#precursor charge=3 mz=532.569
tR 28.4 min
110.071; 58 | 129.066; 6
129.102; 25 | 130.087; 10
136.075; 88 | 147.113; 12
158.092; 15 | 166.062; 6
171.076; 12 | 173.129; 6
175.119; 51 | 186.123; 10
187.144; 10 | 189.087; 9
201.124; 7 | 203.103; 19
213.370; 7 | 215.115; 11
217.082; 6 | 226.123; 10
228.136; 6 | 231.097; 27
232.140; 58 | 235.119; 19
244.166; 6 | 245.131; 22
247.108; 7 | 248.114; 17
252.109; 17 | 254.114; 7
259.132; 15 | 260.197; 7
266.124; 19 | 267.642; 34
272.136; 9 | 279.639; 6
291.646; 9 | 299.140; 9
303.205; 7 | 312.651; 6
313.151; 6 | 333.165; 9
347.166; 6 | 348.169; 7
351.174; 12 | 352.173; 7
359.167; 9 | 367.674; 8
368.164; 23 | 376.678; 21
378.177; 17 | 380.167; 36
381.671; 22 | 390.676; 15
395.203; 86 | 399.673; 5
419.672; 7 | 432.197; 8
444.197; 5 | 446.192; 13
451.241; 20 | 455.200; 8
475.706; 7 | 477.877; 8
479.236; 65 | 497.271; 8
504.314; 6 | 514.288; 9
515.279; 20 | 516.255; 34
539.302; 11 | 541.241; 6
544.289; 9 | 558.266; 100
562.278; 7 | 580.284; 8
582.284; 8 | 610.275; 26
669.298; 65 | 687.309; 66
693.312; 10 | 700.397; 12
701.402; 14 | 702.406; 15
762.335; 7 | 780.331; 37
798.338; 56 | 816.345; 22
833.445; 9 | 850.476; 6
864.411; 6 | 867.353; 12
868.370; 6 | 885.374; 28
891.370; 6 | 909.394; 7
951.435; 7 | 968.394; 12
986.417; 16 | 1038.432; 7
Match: GAHNVMTS(-h2o)EEYYGR, probability 70% / GAHNVMTSE(-h2o)EYYGR, probability 10% / GAHNVMT(-h2o)SEEYYGR, probability 5%
Too few site-determining ions to place the modification firmly.
Peaks accounted for under the best match: {"175.119": "y(1)", "232.140": "y(2)", "395.203": "y(3)", "558.266": "y(4)", "279.639": "y(4) 2+", "687.309": "y(5)", "816.345": "y(6)", "885.374": "y(7)", "986.417": "y(8)", "444.197": "y(11) 3+", "129.066": "b(2)", "266.124": "b(3)", "380.167": "b(4)", "479.236": "b(5)", "610.275": "b(6)", "390.676": "b(8) 2+", "909.394": "b(9)", "455.200": "b(9) 2+", "1038.432": "b(10)", "158.092": "y(1)-NH3", "215.115": "y(2)-NH3", "378.177": "y(3)-NH3", "541.241": "y(4)-NH3", "669.298": "y(5)-H2O", "798.338": "y(6)-H2O", "399.673": "y(6)-H2O 2+", "867.353": "y(7)-H2O", "248.114": "b(3)-H2O", "693.312": "b(7)-H2O", "762.335": "b(8)-H2O", "381.671": "b(8)-H2O 2+", "891.370": "b(9)-H2O", "446.192": "b(9)-H2O 2+", "352.173": "a(4)", "451.241": "a(5)", "582.284": "a(6)", "171.076": "internal-TS(-h2o)", "252.109": "internal-HN", "110.071": "imm(H)", "136.075": "imm(Y)"}

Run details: Sampled organism(s): Maribacter sp. MAR_2009_72. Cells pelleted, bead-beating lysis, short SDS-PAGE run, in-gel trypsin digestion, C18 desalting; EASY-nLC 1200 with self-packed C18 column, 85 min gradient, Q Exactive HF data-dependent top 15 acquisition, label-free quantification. Conditions of this sample: strain: MAR_2009_72 (DSM 29384); material: cells; medium: HaHa_100V with 0.3 g/L casamino acids; treatment: galactose; dose: 2 g/L; time: harvest at OD600 0.25. Digestion of the proteins employed trypsin. The spectra come from Q Exactive HF, and fragmentation was by HCD.